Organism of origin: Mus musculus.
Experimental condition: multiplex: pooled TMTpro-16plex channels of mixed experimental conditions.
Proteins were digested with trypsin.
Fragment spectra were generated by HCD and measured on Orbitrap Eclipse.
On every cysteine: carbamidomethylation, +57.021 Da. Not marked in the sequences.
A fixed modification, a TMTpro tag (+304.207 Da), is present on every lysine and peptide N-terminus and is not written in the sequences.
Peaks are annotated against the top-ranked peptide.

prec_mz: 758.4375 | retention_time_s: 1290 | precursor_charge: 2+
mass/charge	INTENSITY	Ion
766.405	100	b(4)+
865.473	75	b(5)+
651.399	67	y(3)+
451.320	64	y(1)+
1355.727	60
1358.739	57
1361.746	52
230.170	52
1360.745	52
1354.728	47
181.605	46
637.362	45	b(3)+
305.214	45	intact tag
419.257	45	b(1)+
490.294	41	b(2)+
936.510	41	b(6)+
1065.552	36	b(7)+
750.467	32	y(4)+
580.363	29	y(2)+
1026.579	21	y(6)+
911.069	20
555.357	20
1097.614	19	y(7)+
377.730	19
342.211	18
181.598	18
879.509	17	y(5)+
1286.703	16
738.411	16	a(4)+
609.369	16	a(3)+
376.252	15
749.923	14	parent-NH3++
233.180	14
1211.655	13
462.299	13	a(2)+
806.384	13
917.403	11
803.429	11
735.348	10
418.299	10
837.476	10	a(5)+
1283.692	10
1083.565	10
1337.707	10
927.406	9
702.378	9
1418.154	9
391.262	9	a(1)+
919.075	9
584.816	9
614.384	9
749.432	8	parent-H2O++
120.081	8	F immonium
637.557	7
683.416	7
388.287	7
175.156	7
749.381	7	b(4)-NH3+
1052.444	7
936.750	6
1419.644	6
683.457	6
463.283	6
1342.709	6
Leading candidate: NAFEVAEK (confident)
PTMs: only the fixed ones; Theoretical neutral mass: 1514.8590 Da; Error: +1.0 ppm; Explained intensity: 52%; Bonds covered: 7 of 7; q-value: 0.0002; Taxon: Mus musculus; Observed mass: 1514.860 Da; Peptide ends: one end was not made by the enzyme